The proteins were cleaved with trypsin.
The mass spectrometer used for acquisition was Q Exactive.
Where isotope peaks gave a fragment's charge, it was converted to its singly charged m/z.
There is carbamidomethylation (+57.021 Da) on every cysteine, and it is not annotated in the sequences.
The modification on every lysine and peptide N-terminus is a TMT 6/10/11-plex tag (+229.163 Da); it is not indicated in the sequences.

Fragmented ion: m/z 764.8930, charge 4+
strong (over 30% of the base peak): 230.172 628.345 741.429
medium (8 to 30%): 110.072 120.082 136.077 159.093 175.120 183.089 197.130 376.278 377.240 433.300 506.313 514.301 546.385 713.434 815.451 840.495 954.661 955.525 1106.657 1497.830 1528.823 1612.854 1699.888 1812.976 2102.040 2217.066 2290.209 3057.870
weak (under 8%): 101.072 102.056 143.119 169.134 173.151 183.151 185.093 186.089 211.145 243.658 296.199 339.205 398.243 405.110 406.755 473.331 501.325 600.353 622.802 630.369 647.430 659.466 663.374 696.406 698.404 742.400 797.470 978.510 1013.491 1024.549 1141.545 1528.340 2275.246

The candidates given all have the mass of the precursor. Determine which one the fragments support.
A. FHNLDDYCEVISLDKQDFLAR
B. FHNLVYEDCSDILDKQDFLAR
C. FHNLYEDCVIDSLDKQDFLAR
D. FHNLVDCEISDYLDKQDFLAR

D. Tally of matched b and y ions: 7 for A, 9 for B, 7 for C and 16 for D.

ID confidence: secure, 99%
Ion assignments: imm(Q) 101.072, imm(E) 102.056, imm(H) 110.072, imm(F) 120.082, imm(Y) 136.077, y1 175.120, cleaved tag 230.172, b1 377.240, internal-DCE 405.110, y4 506.313, b2 514.301, a3 600.353, b8^2+ 622.802, b3 628.345, a4 713.434, b4 741.429, b5 840.495, b6 955.525, y7 1106.657, y10 1497.830, y11 1612.854, y12 1699.888, y13 1812.976, y15 2102.040, y16 2217.066